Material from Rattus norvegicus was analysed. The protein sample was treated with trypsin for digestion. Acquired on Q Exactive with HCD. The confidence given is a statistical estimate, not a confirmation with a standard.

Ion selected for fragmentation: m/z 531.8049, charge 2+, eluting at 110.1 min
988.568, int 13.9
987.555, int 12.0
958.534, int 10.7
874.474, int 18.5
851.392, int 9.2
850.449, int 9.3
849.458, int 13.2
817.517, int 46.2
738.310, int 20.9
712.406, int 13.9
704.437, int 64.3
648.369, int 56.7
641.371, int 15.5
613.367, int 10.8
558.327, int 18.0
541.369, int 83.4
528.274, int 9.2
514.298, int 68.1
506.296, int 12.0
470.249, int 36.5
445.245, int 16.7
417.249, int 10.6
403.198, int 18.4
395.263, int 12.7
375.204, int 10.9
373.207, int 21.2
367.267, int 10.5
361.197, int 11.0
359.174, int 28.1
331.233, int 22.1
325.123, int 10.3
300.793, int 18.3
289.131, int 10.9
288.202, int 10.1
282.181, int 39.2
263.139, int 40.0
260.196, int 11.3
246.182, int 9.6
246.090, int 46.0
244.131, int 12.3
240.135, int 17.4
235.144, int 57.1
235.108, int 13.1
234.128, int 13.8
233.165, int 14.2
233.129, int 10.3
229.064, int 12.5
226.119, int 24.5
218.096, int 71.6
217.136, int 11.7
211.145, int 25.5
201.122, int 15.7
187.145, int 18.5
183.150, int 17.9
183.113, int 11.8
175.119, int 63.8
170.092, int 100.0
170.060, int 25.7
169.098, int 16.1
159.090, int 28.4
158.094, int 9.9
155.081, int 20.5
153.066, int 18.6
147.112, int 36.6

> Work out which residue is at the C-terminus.
The residue is lysine (K).

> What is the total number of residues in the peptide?
Number of residues: 9.

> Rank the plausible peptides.
NMLYPLALK - confident

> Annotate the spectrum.
147.112 (y1), 218.096 (a2), 229.064 (b2-NH3), 246.090 (b2), 260.196 (y2), 282.181 (internal-PLA), 331.233 (y3), 359.174 (b3), 395.263 (internal-PLAL), 445.245 (internal-YPLA), 541.369 (y5), 704.437 (y6), 817.517 (y7)

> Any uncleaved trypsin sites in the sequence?
There are none.

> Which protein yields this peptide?
UDP-glucuronosyltransferase 1A5 (Ugt1a5, Q64638), residues 210 to 218.